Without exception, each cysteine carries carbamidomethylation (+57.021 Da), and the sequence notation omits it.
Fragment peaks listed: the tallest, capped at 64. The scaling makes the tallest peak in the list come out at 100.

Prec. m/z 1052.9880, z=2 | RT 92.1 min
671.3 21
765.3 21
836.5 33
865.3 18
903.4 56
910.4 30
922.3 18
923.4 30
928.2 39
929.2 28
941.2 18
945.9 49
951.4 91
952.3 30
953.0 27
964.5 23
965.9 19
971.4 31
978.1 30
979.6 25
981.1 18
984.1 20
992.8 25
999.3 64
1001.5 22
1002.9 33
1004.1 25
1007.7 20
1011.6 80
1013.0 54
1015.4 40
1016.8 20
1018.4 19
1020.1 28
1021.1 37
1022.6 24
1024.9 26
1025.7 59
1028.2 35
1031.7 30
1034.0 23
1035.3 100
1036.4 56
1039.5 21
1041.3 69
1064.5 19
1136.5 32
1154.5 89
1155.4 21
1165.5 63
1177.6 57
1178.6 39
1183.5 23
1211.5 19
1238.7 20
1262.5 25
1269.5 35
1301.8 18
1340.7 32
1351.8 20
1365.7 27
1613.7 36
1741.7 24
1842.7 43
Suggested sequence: ATQSDDFYLLDGSSIQTPF (90%)
Modified residues: none
Molecular formula: C94H137N21O34
Calculated monoisotopic mass: 2103.9637 Da
Intensity explained: 32%
Bonds covered: 8 of 18
Precursor neutral mass: 2103.961 Da
Specificity: one end was not made by the enzyme
Residues whose order the peaks leave open: A1-F7, G12-I15, P18-F19
Ion assignments: {"b7": 765.3, "y8": 836.5, "b8-H2O": 910.4, "y9": 951.4, "y9+i": 952.3, "b9": 1041.3, "y10": 1064.5, "b10-H2O": 1136.5, "b10": 1154.5, "b10+i": 1155.4, "y11": 1177.6, "y11+i": 1178.6, "b11": 1269.5, "y12": 1340.7, "b15": 1613.7, "b16": 1741.7, "b17": 1842.7}

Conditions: enzyme=trypsin. Fragmentation was done with CID. Expect fragment mass errors of up to 0.5 m/z.